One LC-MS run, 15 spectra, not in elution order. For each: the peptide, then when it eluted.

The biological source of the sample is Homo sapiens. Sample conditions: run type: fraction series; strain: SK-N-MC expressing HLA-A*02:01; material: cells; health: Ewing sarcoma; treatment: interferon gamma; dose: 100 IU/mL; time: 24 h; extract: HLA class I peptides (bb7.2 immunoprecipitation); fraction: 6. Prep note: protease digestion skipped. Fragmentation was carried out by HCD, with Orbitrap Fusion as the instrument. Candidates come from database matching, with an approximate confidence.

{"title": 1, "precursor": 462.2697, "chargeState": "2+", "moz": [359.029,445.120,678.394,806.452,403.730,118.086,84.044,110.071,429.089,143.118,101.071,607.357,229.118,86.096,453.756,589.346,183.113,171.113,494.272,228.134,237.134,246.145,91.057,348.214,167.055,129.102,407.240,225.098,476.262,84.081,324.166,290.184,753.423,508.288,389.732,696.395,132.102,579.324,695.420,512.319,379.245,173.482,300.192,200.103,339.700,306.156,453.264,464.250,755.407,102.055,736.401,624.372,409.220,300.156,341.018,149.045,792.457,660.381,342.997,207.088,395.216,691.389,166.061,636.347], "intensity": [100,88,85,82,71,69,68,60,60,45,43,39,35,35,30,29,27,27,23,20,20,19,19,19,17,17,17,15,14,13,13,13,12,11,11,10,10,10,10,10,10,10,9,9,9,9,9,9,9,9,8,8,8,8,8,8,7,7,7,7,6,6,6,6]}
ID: SLVHAVAGAV
Match confidence: fairly high
Peak annotations: immonium L/I 86.096; immonium H 110.071; y1 118.086; y2-18 171.113; b2-18 183.113; internal AGA 200.103; y3-18 228.134; y3 246.145; b3 300.192; b7^2+ 339.700; b9^2+ 403.730; internal VHAV 407.240; parent-18^2+ 453.264; parent-17^2+ 453.756; b5 508.288; b6-18 589.346; b6 607.357; b7-18 660.381; b7 678.394; b9 806.452
Elution time: 43.5 minutes

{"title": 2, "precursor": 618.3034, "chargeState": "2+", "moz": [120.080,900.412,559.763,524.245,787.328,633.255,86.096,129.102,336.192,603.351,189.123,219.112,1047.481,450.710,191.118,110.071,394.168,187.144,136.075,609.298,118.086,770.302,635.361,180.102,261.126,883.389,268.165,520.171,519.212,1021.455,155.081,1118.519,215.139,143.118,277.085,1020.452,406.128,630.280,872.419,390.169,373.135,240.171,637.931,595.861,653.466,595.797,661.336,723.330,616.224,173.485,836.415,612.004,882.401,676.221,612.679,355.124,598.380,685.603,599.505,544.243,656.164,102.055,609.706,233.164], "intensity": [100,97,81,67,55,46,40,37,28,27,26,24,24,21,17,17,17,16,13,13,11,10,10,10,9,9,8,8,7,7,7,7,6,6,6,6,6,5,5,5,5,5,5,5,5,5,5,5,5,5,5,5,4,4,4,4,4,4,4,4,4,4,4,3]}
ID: IM(ox)EENPGIFAV
Match confidence: high
Peak annotations: immonium L/I 86.096; immonium E 102.055; y1 118.086; immonium F 120.080; internal PG 155.081; y2 189.123; internal FA-28 191.118; internal FA 219.112; b2 261.126; internal PGI 268.165; internal M(ox)E 277.085; y3 336.192; internal EEN-18 355.124; internal EEN 373.135; b3 390.169; internal M(ox)EE 406.128; b4 519.212; internal M(ox)EEN 520.171; y6 603.351; parent-18^2+ 609.298; b5-17 616.224; b5 633.255; b7-64 723.330; b7-17 770.302; b7 787.328; b8-64 836.415; a8 872.419; b8-18 882.401; b8-17 883.389; b8 900.412; b9 1047.481; b10 1118.519
Elution time: 84.2 minutes

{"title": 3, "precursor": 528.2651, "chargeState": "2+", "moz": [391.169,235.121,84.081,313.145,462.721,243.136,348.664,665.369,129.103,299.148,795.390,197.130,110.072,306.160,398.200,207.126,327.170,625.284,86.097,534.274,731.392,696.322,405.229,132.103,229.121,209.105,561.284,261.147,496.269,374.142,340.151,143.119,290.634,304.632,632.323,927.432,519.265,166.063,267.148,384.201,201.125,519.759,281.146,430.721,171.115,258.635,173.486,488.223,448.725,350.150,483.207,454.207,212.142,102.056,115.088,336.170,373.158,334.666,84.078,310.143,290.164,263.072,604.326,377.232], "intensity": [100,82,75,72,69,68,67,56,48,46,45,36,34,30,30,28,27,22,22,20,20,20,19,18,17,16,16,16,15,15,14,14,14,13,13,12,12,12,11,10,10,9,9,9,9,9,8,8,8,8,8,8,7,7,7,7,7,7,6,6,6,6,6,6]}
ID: KM(ox)DPHAVEI
Match confidence: high
Peak annotations: immonium K-17 84.081; immonium L/I 86.097; immonium E 102.056; immonium H 110.072; y1 132.103; internal AV-28 143.119; internal AV 171.115; internal VE-28 201.125; internal PH-28 207.126; internal HA 209.105; b2-64 212.142; internal VE 229.121; internal PH 235.121; y2-18 243.136; y2 261.147; internal M(ox)D 263.072; b5-17^2+ 304.632; internal PHA 306.160; b5^2+ 313.145; b3-64 327.170; b6-17^2+ 340.151; b6^2+ 348.664; internal DPH 350.150; b3-18 373.158; b3-17 374.142; b3 391.169; b7^2+ 398.200; internal PHAV 405.229; b8-17^2+ 454.207; b8^2+ 462.721; b4 488.223; parent-64^2+ 496.269; parent-18^2+ 519.265; parent-17^2+ 519.759; internal PHAVE 534.274; b5-64 561.284; b5 625.284; b6-64 632.323; y6 665.369; b6 696.322; b7-64 731.392; b7 795.390; y8 927.432
Elution time: 29.3 minutes

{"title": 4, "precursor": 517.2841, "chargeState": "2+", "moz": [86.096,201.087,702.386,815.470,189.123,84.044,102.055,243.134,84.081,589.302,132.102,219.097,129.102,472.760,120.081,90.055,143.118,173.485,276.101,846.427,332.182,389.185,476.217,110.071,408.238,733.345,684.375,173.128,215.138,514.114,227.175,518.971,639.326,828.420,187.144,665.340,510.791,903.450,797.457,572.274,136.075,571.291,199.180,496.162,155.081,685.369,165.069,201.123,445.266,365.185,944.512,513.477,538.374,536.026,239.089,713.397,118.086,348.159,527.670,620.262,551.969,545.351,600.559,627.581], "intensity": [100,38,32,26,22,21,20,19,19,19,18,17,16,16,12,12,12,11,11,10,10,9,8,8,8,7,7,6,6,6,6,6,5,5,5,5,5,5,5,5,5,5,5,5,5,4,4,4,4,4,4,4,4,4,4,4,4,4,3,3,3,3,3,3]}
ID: SLM(ox)QLLLEA
Match confidence: high
Peak annotations: immonium E-18 84.044; immonium L/I 86.096; y1 90.055; immonium E 102.055; a2 173.128; internal LL-28 199.180; y2-18 201.087; b2 201.123; internal LE-28 215.138; y2 219.097; internal LL 227.175; internal LE 243.134; internal M(ox)Q 276.101; y3 332.182; b3 348.159; internal LM(ox)Q 389.185; y4 445.266; b4 476.217; b5-18 571.291; b5-17 572.274; b5 589.302; b6-18 684.375; b6 702.386; b7-18 797.457; b7 815.470; b8 944.512
Elution time: 98.9 minutes

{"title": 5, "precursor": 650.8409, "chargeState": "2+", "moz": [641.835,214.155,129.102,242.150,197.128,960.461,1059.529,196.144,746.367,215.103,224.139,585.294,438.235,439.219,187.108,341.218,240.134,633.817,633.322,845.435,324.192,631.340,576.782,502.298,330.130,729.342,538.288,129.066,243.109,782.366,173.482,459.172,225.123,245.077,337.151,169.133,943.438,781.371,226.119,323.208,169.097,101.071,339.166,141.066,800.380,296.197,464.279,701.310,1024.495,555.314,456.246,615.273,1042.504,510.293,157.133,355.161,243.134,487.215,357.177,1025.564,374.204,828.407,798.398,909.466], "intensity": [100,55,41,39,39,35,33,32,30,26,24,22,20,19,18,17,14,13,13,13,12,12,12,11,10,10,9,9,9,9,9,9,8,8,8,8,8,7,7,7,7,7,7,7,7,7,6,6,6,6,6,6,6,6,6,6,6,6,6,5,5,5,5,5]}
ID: QLVDVDEKNQL
Match confidence: high
Peak annotations: a1 101.071; internal VD-28 187.108; a2 214.155; internal VD 215.103; b2-18 224.139; b2-17 225.123; b2 242.150; internal NQ 243.109; y2-17 243.134; internal DE 245.077; b3-18 323.208; b3-17 324.192; internal DVD 330.130; b3 341.218; y3-17 357.177; y3 374.204; b4-18 438.235; b4-17 439.219; b4 456.246; internal DVDE 459.172; internal DEKN 487.215; y4 502.298; b5-17 538.288; b5 555.314; b10-17^2+ 576.782; b10^2+ 585.294; y5 631.340; parent-18^2+ 641.835; y6-17 729.342; y6 746.367; b7-18 781.371; y7-17 828.407; y7 845.435; b8-18 909.466; y8-17 943.438; y8 960.461; b9-17 1024.495; y9-17 1042.504; y9 1059.529
Elution time: 52.2 minutes

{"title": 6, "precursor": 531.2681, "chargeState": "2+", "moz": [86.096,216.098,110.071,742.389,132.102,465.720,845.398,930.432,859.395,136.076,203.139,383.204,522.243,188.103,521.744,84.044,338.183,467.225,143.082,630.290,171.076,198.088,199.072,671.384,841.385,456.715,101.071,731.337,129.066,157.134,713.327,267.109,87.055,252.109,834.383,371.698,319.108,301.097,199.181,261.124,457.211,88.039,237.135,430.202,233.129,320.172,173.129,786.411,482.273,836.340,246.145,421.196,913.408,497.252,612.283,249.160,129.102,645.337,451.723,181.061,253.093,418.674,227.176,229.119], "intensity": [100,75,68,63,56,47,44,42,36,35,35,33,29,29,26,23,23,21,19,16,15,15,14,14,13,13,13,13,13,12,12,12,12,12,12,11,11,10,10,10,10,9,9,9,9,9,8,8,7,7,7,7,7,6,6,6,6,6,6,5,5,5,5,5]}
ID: SLHEYTQAI
Match confidence: high
Peak annotations: immonium E-18 84.044; immonium L/I 86.096; immonium Q 101.071; immonium H 110.071; y1 132.102; immonium Y 136.076; a2 173.129; y2 203.139; internal HE 267.109; b3-18 320.172; b3 338.183; b7-18^2+ 421.196; b7^2+ 430.202; b8-18^2+ 456.715; b8-17^2+ 457.211; b8^2+ 465.720; b4 467.225; b5-18 612.283; b5 630.290; b6-18 713.327; b6 731.337; b7-18 841.385; b7 859.395; b8-17 913.408; b8 930.432
Further peaks fit a co-eluting peptide: NTCPYVHNI/2 at m/z 530.75, with b2 216.098; y2 246.145; b3 319.108; y3 383.204; y4 482.273; y5 645.337; y6 742.389; y7 845.398
Elution time: 47.5 minutes

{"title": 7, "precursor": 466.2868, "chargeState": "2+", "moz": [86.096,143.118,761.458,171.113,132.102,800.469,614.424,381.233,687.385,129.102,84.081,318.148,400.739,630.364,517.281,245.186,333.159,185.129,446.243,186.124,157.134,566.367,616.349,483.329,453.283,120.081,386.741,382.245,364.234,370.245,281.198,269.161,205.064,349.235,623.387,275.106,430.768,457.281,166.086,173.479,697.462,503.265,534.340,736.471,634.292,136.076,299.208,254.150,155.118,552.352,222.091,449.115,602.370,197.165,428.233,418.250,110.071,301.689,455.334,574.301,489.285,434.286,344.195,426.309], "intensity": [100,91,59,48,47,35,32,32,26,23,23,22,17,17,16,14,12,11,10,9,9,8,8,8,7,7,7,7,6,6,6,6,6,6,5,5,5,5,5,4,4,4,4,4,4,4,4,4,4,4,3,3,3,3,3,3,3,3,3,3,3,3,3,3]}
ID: AVM(ox)GKIALI
Match confidence: high
Peak annotations: immonium K-17 84.081; immonium L/I 86.096; y1 132.102; a2 143.118; internal IA-28 157.134; b2 171.113; internal IA 185.129; internal GK 186.124; internal M(ox)G 205.064; y2 245.186; b3-64 254.150; internal GKI 299.208; b3 318.148; internal M(ox)GK 333.159; b7^2+ 344.195; y7-64^2+ 349.235; internal GKIA 370.245; y7^2+ 381.233; b8^2+ 400.739; internal KIAL 426.309; y8^2+ 430.768; parent-64^2+ 434.286; internal M(ox)GKI 446.243; parent-18^2+ 457.281; b5 503.265; b6-64 552.352; y6 614.424; b6 616.349; b7-64 623.387; b7 687.385; y7-64 697.462; b8-64 736.471; y7 761.458; b8 800.469
Elution time: 57.0 minutes

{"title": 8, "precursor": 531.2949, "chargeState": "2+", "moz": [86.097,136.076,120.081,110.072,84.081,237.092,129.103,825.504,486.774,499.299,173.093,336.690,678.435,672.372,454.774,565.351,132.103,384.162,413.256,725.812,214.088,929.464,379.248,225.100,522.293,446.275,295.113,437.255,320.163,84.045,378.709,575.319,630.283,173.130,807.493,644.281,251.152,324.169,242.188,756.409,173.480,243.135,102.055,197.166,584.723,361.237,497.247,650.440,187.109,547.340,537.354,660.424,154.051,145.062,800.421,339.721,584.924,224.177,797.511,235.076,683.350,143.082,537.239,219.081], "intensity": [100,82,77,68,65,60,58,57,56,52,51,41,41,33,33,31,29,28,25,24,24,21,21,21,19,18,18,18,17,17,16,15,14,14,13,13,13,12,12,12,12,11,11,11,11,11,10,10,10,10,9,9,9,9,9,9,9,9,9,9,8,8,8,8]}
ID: KLHSVLFM(ox)A
Match confidence: high
Peak annotations: immonium K-17 84.081; immonium L/I 86.097; immonium H 110.072; immonium F 120.081; y2-64 173.093; internal SV 187.109; y2-18 219.081; b2-18 224.177; internal HS 225.100; y2 237.092; b2 242.188; internal LH 251.152; internal FM(ox) 295.113; y3-64 320.163; internal HSV 324.169; b6^2+ 339.721; b3-18 361.237; b3 379.248; y3 384.162; b7^2+ 413.256; internal LHSV 437.255; b8^2+ 486.774; y4 497.247; parent-64^2+ 499.299; parent-18^2+ 522.293; a5 537.354; b5-18 547.340; b5 565.351; a6 650.440; b6-18 660.424; b6 678.435; y6 683.350; y7-64 756.409; a7 797.511; b7-18 807.493; b7 825.504
Elution time: 51.5 minutes

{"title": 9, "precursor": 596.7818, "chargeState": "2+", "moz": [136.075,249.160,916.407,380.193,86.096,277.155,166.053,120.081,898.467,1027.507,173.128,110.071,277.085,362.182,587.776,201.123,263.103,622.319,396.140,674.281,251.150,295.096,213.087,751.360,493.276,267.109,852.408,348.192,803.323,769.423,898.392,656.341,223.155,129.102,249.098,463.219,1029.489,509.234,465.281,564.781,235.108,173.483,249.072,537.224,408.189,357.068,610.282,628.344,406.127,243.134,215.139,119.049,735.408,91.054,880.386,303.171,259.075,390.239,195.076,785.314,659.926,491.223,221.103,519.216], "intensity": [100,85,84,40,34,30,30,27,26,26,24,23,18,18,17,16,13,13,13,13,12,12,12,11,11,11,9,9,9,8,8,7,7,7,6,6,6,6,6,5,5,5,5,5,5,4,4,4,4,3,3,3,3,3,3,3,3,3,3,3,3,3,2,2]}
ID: YILEHLEEM(ox)
Match confidence: high
Peak annotations: immonium L/I 86.096; immonium H 110.071; immonium Y 136.075; y1 166.053; internal LE-28 215.139; internal HL-28 223.155; internal LE 243.134; internal EH-18 249.098; a2 249.160; internal HL 251.150; internal EH 267.109; y2-18 277.085; b2 277.155; y2 295.096; internal LEH-18 362.182; internal LEH 380.193; b3 390.239; y3-18 406.127; internal ILEH 493.276; internal EHLE 509.234; y4-18 519.216; y4 537.224; parent-64^2+ 564.781; parent-18^2+ 587.776; y5-64 610.282; a5 628.344; b5 656.341; y5 674.281; b6 769.423; y6-18 785.314; y6 803.323; y7-64 852.408; y7-18 898.392; b7 898.467; y7 916.407; b8 1027.507; y8 1029.489
Elution time: 60.8 minutes

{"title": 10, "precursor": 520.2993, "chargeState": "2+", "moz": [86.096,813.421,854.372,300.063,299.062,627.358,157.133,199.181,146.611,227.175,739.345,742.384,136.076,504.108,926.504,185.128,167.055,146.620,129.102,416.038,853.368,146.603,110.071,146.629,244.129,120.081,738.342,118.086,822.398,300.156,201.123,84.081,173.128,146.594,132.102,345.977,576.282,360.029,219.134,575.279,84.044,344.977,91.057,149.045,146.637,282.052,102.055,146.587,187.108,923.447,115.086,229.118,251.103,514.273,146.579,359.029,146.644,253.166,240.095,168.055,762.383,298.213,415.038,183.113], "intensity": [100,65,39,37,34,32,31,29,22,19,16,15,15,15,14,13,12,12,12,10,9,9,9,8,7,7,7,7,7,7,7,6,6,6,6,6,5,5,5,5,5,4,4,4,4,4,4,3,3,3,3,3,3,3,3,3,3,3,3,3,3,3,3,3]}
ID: ILADLRGGPGA
Match confidence: high
Peak annotations: immonium L/I 86.096; a2 199.181; b2 227.175; y3 244.129; b3 298.213; y6 514.273; y7 627.358; y8 742.384; y9 813.421; y10 926.504
Further peaks fit a co-eluting peptide: ALDYGRDDL/2 at m/z 519.25, with y1 132.102; b2 185.128; b3 300.156; y5 575.279; y6 738.342; y7 853.368
Elution time: 49.6 minutes

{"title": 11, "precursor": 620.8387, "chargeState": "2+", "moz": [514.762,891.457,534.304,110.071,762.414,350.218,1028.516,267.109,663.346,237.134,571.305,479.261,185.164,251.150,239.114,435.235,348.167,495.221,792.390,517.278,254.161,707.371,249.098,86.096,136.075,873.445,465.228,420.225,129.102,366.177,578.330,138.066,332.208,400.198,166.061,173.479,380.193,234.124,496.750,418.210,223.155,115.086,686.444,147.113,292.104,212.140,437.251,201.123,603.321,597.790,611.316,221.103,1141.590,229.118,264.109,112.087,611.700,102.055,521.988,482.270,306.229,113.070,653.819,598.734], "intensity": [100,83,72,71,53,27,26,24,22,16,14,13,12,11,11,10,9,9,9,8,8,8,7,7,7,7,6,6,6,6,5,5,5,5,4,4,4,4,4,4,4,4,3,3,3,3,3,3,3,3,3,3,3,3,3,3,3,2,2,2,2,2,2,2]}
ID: VLHEVEPRYV
Match confidence: high
Peak annotations: immonium L/I 86.096; immonium E 102.055; immonium H 110.071; immonium R-17 112.087; immonium Y 136.075; a2 185.164; internal EV-28 201.123; internal LH-28 223.155; internal EV 229.118; internal HE-28 239.114; internal HE-18 249.098; internal LH 251.150; internal PR 254.161; internal HE 267.109; b3-18 332.208; internal HEV-18 348.167; b3 350.218; internal HEV 366.177; internal LHE 380.193; y3-17 420.225; y3 437.251; b4 479.261; internal VEPR 482.270; internal HEVE 495.221; y8^2+ 514.762; y4-17 517.278; y4 534.304; y9^2+ 571.305; b5 578.330; y5 663.346; b6 707.371; y6 762.414; y7-18 873.445; y7 891.457; y8 1028.516; y9 1141.590
Elution time: 41.5 minutes

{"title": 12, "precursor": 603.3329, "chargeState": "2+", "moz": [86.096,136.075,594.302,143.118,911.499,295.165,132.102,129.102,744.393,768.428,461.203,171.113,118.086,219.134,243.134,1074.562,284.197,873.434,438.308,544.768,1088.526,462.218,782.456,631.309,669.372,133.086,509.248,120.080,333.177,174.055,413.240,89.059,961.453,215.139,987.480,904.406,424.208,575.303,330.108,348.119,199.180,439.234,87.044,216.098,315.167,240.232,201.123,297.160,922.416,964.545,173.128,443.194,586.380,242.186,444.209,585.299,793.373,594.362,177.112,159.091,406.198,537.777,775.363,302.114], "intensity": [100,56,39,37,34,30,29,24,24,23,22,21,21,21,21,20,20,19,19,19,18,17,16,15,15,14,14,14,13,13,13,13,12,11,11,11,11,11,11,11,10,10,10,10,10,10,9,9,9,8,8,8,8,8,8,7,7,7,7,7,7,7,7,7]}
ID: LLQQWIEYI
Match confidence: high
Peak annotations: immonium L/I 86.096; y1 132.102; immonium Y 136.075; immonium W 159.091; a2 199.180; y2 295.165; y3-18 406.198; y3 424.208; b5 669.372; b6 782.456; b7 911.499; b8 1074.562
Elution time: 110.7 minutes

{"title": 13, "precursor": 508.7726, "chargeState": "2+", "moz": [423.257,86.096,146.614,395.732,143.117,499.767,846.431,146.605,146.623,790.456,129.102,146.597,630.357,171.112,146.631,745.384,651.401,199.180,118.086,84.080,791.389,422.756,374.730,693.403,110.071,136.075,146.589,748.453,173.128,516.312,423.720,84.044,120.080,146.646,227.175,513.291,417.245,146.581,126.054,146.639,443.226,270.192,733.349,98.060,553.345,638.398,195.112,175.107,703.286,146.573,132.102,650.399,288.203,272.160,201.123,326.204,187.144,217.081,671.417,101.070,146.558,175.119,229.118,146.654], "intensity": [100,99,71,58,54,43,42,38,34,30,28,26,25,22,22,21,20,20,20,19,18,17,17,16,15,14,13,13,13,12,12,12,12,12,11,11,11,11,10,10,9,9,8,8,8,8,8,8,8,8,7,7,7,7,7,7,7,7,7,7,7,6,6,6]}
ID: GLTDNVERI
Match confidence: high
Peak annotations: immonium E-18 84.044; immonium L/I 86.096; y1 132.102; a2 143.117; b2 171.112; y2-18 270.192; b3 272.160; y2 288.203; y3 417.245; y7^2+ 423.720; b8^2+ 443.226; parent-18^2+ 499.767; y4 516.312; y5 630.357; y6 745.384; y7 846.431
Elution time: 52.5 minutes

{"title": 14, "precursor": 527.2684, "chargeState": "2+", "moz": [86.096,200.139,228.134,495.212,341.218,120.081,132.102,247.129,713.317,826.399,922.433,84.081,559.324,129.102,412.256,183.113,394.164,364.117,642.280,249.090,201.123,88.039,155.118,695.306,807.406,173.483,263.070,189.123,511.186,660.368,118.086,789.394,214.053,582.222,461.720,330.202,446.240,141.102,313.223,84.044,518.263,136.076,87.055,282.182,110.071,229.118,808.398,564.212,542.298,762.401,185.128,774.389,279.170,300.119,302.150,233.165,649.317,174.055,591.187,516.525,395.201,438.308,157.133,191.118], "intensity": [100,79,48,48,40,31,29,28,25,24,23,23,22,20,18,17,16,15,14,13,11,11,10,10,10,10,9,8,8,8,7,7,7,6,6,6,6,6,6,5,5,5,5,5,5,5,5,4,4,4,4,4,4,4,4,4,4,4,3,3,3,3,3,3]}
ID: NLIAFTM(ox)DL
Match confidence: high
Peak annotations: immonium L/I 86.096; a1 87.055; immonium D 88.039; immonium F 120.081; y1 132.102; internal IA-28 157.133; internal IA 185.128; a2 200.139; b2 228.134; y2-18 229.118; y2 247.129; internal TM(ox) 249.090; internal M(ox)D 263.070; a3 313.223; b3 341.218; internal TM(ox)D 364.117; y3 394.164; b4 412.256; y4 495.212; internal FTM(ox)D 511.186; parent-18^2+ 518.263; b5-17 542.298; b5 559.324; y5 642.280; y6-64 649.317; b6 660.368; y6-18 695.306; y6 713.317; y7-64 762.401; b7-18 789.394; b7 807.406; y7-18 808.398; y7 826.399; b8 922.433
Elution time: 98.8 minutes

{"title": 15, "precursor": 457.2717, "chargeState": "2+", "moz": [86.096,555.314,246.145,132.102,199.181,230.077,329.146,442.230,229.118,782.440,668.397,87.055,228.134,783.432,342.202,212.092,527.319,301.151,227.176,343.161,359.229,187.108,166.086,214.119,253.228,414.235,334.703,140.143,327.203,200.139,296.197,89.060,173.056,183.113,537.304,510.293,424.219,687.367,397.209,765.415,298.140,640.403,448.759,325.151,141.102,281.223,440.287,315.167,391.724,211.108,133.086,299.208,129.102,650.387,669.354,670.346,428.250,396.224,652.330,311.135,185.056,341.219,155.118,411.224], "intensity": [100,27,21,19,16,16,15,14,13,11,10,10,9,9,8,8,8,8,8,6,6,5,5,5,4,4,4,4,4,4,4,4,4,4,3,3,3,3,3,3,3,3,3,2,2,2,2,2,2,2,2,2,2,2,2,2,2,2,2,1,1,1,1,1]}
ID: LLDGGVINL
Match confidence: high
Peak annotations: immonium L/I 86.096; immonium N 87.055; y1 132.102; internal DG 173.056; a2 199.181; internal GGV 214.119; b2 227.176; y2-18 228.134; y2-17 229.118; internal DGG 230.077; y2 246.145; internal VIN 327.203; internal DGGV 329.146; y3-18 341.219; b3 342.202; internal LDGG 343.161; y3 359.229; y4-18 440.287; parent-17^2+ 448.759; a6 527.319; b6-18 537.304; b6 555.314; a7 640.403; b7-18 650.387; b7 668.397; y7-18 669.354; y7-17 670.346; y7 687.367; b8-17 765.415; b8 782.440; y8-17 783.432
Elution time: 92.3 minutes